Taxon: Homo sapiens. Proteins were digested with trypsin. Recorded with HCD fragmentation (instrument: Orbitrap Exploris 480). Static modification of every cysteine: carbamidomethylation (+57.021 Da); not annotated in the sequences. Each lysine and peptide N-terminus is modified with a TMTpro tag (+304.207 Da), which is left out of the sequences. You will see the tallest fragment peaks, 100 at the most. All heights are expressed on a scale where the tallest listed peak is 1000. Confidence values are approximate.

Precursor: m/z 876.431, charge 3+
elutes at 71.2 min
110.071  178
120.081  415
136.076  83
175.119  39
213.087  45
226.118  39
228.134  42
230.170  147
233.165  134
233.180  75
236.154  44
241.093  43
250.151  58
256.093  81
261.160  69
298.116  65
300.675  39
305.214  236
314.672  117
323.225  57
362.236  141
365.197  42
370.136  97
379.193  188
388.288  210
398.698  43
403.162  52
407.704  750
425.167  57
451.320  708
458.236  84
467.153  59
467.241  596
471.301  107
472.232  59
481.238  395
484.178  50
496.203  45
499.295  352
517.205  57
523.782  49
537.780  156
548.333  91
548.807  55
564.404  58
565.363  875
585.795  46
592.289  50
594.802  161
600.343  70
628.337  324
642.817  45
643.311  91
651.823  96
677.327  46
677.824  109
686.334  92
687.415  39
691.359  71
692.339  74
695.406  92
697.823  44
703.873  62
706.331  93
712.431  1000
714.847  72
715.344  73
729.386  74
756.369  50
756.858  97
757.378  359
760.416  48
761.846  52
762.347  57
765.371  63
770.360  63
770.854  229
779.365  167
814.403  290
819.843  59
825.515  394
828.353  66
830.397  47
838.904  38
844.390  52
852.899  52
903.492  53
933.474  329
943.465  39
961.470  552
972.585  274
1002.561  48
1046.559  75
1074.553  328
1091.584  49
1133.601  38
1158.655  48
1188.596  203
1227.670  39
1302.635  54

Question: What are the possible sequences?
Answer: GHEEGFLNNS(+79.97)GEFLFNK 99%

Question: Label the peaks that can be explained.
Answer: 110.071: Imm-H; 120.081: Imm-F; 228.134: internal LN; 233.165: internal FL-CO; 250.151: b2 2+; 261.160: internal FL; 305.214: whole tag; 314.672: b3 2+; 362.236: b1; 379.193: b4 2+; 398.698: b5-H2O 2+; 407.704: b5 2+; 451.320: y1; 471.301: a2; 472.232: b6-H2O 2+; 481.238: b6 2+; 499.295: b2; 537.780: b7 2+; 548.333: y2-NH3; 565.363: y2; 585.795: b8-H2O 2+; 594.802: b8 2+; 600.343: a3; 628.337: b3; 642.817: b9-H2O 2+; 643.311: b9-NH3 2+; 651.823: b9 2+; 686.334: b10-H3PO4 2+; 695.406: y3-NH3; 712.431: y3; 714.847: b11-H3PO4 2+; 715.344: b11-H3PO4 2+ iso1; 729.386: a4; 757.378: b4; 779.365: b12-H3PO4 2+; 814.403: b5; 819.843: b12-NH3 2+; 825.515: y4; 828.353: b12 2+; 852.899: b13-H3PO4 2+; 933.474: a6; 943.465: b6-H2O; 961.470: b6; 972.585: y5; 1046.559: a7; 1074.553: b7; 1158.655: y7; 1188.596: b8; 1227.670: y8-H3PO4; 1302.635: b9

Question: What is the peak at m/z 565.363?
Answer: Peak m/z 565.363 -> y2: the last 2 residues (NK), charge 1+.

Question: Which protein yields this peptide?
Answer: Mitogen-activated protein kinase 6 (MAPK6, Q16659), residues 656 to 672.

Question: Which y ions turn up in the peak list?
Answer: y1, y2, y3, y4, y5 and y7.